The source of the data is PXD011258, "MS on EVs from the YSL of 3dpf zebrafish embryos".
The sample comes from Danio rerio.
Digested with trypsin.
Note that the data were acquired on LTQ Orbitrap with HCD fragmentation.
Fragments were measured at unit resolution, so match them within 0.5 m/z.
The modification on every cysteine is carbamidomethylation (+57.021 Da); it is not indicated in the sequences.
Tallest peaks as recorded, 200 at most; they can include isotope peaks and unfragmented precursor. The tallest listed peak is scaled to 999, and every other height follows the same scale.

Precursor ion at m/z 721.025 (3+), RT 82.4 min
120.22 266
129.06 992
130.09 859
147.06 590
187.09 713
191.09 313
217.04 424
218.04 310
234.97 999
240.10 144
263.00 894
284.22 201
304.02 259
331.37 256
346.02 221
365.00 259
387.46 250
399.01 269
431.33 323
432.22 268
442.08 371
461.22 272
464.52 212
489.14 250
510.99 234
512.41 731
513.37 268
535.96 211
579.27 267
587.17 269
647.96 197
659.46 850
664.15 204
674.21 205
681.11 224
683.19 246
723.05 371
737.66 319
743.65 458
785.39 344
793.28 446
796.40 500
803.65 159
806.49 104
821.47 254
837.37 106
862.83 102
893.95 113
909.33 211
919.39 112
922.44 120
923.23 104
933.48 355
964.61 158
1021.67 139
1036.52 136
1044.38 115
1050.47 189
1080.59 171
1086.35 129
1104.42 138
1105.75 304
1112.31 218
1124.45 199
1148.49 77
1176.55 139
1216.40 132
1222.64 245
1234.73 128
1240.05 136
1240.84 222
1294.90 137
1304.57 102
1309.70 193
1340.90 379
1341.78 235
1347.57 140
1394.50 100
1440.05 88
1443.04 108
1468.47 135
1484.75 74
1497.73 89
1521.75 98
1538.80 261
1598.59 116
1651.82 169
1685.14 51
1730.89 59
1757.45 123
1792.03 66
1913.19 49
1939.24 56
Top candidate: FDTISEKTSDQIHFFFAK (prob. 0.99)
Molecular formula: C101H145N23O30
Calculated monoisotopic mass: 2160.0528 Da
Cleavages seen: 10 of 17
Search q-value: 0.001
Observed mass: 2160.053 Da
Order not shown by the fragments: F1-D2, T3-K7, S9-D10, F16-A17
Peaks accounted for: y1 (147.06) | y3 (365.00) | y4 (512.41) | y5 (659.46) | y6 (796.40) | y6++ (399.01) | y7 (909.33) | y11 (1340.90) | b2 (263.00) | b7 (821.47) | b8 (922.44) | b10 (1124.45) | b12++ (683.19) | y1-H2O (129.06) | b3-H2O (346.02) | b12-H2O (1347.57) | b13-H2O (1484.75) | a2 (234.97) | y4 13C (513.37) | y11 13C (1341.78)